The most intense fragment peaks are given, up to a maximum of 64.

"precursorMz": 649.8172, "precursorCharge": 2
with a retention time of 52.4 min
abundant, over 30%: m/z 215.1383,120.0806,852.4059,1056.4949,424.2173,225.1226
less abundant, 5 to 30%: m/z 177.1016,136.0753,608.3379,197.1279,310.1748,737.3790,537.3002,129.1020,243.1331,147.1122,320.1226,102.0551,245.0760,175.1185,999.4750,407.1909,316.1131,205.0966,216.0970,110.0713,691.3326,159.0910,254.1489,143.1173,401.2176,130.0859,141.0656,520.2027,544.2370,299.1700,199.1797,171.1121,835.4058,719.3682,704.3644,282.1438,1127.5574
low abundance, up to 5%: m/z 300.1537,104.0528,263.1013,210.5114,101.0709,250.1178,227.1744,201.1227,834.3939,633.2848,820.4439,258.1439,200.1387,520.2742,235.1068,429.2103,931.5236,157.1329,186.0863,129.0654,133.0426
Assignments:
mz,ion
147.1122,y1
310.1748,y2
424.2173,y3
537.3002,y4
608.3379,y5
737.3790,y6
852.4059,y7
999.4750,y8
1056.4949,y9
243.1331,b2
300.1537,b3
129.1020,y1-H2O
130.0859,y1-NH3
407.1909,y3-NH3
520.2742,y4-NH3
719.3682,y6-H2O
834.3939,y7-H2O
225.1226,b2-H2O
282.1438,b3-H2O
429.2103,b4-H2O
544.2370,b5-H2O
102.0551,a1
215.1383,a2
143.1173,LG-CO internal
171.1121,LG internal
177.1016,GF-CO internal
205.0966,GF internal
235.1068,FD-CO internal
245.0760,DE internal
263.1013,FD internal
299.1700,AIN internal
316.1131,DEA internal
320.1226,GFD internal
120.0806,imm. F
136.0753,imm. Y
Hits:
- ELGFDEAINYK (very high, 99%)
Error: +0.6 ppm; Explained intensity: 80%; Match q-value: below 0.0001; Order not fixed by the main ion series: E1-L2

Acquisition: The sample was sourced from Actinia fragacea. Conditions of this sample: material: nematocysts; extract: SDT buffer protein extract, trypsin digest. Enzymatic digestion was performed using trypsin. Data were collected on Q Exactive HF.